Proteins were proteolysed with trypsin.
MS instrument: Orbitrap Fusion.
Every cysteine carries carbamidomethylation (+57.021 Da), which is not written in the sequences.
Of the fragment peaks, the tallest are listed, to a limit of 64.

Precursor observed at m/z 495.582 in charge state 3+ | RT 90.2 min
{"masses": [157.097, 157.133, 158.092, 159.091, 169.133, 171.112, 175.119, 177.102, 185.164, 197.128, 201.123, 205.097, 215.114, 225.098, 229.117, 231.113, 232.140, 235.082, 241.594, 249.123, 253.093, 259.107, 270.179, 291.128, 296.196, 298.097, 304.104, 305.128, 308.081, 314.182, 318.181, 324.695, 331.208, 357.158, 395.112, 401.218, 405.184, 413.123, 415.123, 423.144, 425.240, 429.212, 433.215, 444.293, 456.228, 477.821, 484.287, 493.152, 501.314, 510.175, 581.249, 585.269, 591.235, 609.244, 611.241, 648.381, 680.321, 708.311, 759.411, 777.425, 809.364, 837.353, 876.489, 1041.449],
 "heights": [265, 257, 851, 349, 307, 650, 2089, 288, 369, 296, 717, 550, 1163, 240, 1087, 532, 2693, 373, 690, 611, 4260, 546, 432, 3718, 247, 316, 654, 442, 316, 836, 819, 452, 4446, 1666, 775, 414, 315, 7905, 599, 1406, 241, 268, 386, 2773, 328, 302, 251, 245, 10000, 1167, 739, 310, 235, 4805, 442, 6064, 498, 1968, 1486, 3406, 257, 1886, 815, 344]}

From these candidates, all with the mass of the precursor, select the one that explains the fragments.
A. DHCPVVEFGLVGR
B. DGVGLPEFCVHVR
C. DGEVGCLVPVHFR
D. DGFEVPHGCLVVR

DHCPVVEFGLVGR, candidate A. How many b and y ions match? 17 for A, 1 for B, 1 for C and 1 for D.

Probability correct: 99%
Peak assignments:
* 157.097 = internal VG
* 158.092 = y1-NH3
* 169.133 = internal PV-CO
* 171.112 = internal GL
* 175.119 = y1
* 177.102 = internal FG-CO
* 197.128 = internal PV
* 201.123 = internal VE-CO
* 205.097 = internal FG
* 215.114 = y2-NH3
* 225.098 = a2
* 229.117 = internal VE
* 232.140 = y2
* 235.082 = b2-H2O
* 253.093 = b2
* 270.179 = internal GLV
* 296.196 = internal PVV
* 298.097 = internal HC
* 305.128 = b5 2+
* 314.182 = y3-NH3
* 318.181 = internal FGL
* 324.695 = y6 2+
* 331.208 = y3
* 357.158 = internal CPV
* 395.112 = b3-H2O
* 413.123 = b3
* 425.240 = internal PVVE
* 444.293 = y4
* 456.228 = internal CPVV
* 484.287 = y5-NH3
* 501.314 = y5
* 510.175 = b4
* 581.249 = a5
* 591.235 = b5-H2O
* 609.244 = b5
* 648.381 = y6
* 680.321 = a6
* 708.311 = b6
* 759.411 = y7-H2O
* 777.425 = y7
* 809.364 = a7
* 837.353 = b7
* 876.489 = y8
* 1041.449 = b9